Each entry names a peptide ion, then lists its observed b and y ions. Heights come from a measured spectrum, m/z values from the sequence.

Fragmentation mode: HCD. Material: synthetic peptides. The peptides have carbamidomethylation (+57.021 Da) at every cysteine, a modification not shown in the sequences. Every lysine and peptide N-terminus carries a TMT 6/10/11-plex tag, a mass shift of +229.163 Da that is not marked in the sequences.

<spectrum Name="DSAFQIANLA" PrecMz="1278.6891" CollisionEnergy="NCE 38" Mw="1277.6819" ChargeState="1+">
<mass>345.197 432.229 503.266 650.335 778.393 891.477 962.514 1076.557</mass>
<int>370 470 760 740 1000 190 100 60</int>
<ann>"b1" "b2" "b3" "b4" "b5" "b6" "b7" "b8"</ann>
</spectrum>

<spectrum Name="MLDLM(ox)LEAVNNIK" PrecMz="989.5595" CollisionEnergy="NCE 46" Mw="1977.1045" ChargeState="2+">
<mass>361.211 376.276 474.295 489.360 589.322 603.403 702.406 717.446 816.514 849.441 887.551 1016.594</mass>
<int>460 340 180 120 1000 80 270 80 30 50 20 10</int>
<ann>"b1" "y1" "b2" "y2" "b3" "y3" "b4" "y4" "y5" "b5" "y6" "y7"</ann>
</spectrum>

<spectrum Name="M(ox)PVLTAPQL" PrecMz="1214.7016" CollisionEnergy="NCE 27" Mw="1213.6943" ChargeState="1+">
<mass>357.213 377.206 428.250 529.298 573.327 642.382 686.411 787.459 838.503 858.496 955.548 1083.607</mass>
<int>140 230 40 10 170 10 320 390 210 1000 20 70</int>
<ann>"y3" "b1" "y4" "y5" "b3" "y6" "b4" "b5" "y8" "b6" "b7" "b8"</ann>
</spectrum>

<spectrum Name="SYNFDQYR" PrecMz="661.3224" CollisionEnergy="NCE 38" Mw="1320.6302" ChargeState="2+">
<mass>175.119 317.202 338.182 466.241 480.266 581.268 594.308 728.336 741.377 842.379 856.404 984.462 1005.442 1147.526</mass>
<int>830 340 120 1000 160 40 300 40 100 40 460 130 60 40</int>
<ann>"y1" "b1" "y2" "y3" "b2" "y4" "b3" "y5" "b4" "y6" "b5" "b6" "y7" "b7"</ann>
</spectrum>